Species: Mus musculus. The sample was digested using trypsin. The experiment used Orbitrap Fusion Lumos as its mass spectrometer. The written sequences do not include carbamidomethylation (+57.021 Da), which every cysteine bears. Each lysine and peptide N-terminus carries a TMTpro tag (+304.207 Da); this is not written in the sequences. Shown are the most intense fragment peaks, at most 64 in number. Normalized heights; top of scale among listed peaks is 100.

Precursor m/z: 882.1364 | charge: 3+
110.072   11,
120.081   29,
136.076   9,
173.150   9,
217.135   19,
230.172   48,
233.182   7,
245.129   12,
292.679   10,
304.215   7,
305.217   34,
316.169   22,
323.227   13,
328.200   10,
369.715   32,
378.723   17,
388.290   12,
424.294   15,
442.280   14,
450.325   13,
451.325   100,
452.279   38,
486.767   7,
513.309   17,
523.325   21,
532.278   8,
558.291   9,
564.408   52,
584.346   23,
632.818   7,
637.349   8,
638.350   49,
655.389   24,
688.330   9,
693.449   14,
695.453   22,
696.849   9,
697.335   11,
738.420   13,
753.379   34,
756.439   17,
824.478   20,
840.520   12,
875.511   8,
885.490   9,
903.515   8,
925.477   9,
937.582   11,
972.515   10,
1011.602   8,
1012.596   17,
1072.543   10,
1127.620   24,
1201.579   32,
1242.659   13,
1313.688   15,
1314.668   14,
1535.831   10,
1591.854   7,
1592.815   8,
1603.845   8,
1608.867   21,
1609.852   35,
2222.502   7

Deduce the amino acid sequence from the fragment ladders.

Precursor at m/z 882.1364 and 3+, hence neutral mass 2643.387 Da.

y series read C-terminus first; origin at water plus a proton (19.018):
y1 451.325: +432.307 = K(+304.21)
y2 564.408: +113.083 = L/I
y3 695.453: +131.045 = M
y4 824.478: +129.025 = E
y5 937.582: +113.104 = L/I
Gap from the last y ion to MH+: 1706.81 = a gap (residues unknown)

b series, N-terminal residue first, counted from a proton (1.007):
b1 442.280: +441.273 = H with the terminal +304.21
b2 513.309: +71.029 = A
b3 584.346: +71.037 = A
b4 655.389: +71.043 = A
b5 756.439: +101.050 = T
b6 903.515: +147.076 = F

From b 903.515, y 937.582 and the neutral mass: 804.30 = a gap (residues unknown)

These steps get as far as HAAATF[804.30 Da]LEMLK, leaving the gaps open. L stands for leucine or isoleucine, which have the same mass.

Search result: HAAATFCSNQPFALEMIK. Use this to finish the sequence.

Gap 804.30 -> C(+57.02)SNQPFA (804.322)
Peptide mass: 2643.380 Da (calculated).

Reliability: confident
Annotated peaks: 110.07 -> imm(H); 120.08 -> imm(F); 217.14 -> internal PF-CO; 245.13 -> internal PF; 292.68 -> b3++; 305.22 -> whole tag; 316.17 -> internal PFA; 328.20 -> b4++; 369.72 -> b5-H2O++; 378.72 -> b5++; 442.28 -> b1; 451.33 -> y1; 513.31 -> b2; 532.28 -> b7++; 564.41 -> y2; 584.35 -> b3; 632.82 -> b9++; 655.39 -> b4; 688.33 -> b10-NH3++; 695.45 -> y3; 696.85 -> b10++; 738.42 -> b5-H2O; 756.44 -> b5; 824.48 -> y4; 875.51 -> a6; 885.49 -> b6-H2O; 903.52 -> b6; 937.58 -> y5